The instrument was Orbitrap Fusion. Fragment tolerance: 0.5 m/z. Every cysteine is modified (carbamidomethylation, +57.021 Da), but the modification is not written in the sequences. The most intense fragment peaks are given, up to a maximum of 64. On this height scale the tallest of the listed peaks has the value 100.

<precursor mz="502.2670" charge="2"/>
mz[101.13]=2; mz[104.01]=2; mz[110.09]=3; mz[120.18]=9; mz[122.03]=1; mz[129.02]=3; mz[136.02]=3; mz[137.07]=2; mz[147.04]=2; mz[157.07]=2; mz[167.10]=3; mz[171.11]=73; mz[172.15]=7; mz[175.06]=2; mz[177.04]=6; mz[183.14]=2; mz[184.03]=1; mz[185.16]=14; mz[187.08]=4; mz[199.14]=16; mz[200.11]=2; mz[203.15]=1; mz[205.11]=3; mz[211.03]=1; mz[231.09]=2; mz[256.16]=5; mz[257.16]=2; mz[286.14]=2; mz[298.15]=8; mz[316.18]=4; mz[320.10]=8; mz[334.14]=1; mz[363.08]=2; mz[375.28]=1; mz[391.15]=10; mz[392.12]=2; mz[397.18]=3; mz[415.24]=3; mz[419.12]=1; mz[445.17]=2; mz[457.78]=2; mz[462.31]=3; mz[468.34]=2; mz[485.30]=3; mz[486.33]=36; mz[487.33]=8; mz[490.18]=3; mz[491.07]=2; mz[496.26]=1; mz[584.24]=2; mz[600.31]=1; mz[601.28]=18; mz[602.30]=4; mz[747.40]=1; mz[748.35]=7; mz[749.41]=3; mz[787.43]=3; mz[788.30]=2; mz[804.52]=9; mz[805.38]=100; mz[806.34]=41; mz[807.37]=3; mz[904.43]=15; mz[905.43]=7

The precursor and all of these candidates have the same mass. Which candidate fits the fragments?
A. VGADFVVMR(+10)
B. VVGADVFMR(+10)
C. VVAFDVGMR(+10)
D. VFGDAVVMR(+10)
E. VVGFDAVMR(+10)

E fits best. Matched b and y ions: 7 for A, 7 for B, 5 for C, 7 for D and 10 for E.

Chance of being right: 99%
Peak assignments:
| m/z | ion |
|---|---|
| 185.16 | y(1) |
| 316.18 | y(2) |
| 415.24 | y(3) |
| 486.33 | y(4) |
| 601.28 | y(5) |
| 748.35 | y(6) |
| 805.38 | y(7) |
| 904.43 | y(8) |
| 199.14 | b(2) |
| 256.16 | b(3) |
| 167.10 | y(1)-H2O |
| 298.15 | y(2)-H2O |
| 397.18 | y(3)-H2O |
| 787.43 | y(7)-H2O |
| 171.11 | a(2) |
| 120.18 | imm(F) |
| 487.33 | y(4) 13C |
| 602.30 | y(5) 13C |
| 749.41 | y(6) 13C |
| 806.34 | y(7) 13C |
| 905.43 | y(8) 13C |